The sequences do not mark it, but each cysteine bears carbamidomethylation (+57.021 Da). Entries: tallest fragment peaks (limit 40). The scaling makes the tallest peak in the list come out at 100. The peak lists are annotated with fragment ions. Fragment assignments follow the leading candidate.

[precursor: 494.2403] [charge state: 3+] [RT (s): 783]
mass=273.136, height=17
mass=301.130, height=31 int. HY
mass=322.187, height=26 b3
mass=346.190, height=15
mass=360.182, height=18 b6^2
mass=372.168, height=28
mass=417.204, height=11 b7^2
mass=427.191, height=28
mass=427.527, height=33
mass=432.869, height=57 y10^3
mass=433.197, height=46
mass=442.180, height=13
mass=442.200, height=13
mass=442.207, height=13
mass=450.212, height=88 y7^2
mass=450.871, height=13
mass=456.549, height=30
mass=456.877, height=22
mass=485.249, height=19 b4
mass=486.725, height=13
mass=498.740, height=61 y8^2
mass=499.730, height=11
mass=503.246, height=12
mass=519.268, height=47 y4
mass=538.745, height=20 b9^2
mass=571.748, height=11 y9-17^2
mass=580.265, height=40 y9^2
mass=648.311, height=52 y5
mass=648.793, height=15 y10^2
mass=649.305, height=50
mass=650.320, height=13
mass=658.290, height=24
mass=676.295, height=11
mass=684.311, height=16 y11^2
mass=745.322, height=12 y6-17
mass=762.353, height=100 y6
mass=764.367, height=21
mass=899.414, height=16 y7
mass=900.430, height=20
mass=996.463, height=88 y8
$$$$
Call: LAHYPHNENMVR
Match probability: 0.99
Alternative assignments: none found
Modifications: none; Formula: C64H97N21O18S; Precursor mass error: -3.4 ppm; Intensity explained: 62%; Cleavages seen: 9 of 11; Source protein: Beta-glucuronidase (uidA_2, A0AAC9D3Y6); Residues: 357-368; Measured neutral mass: 1479.699 Da

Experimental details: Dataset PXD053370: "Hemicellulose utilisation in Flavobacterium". The sample was sourced from Flavobacterium sp. F52. Sample conditions: strain: DSM2064 (UW101); material: whole cells; medium: minimal A medium with xyloglucan. Digestion of the proteins employed trypsin. The measurements were made on Orbitrap Fusion.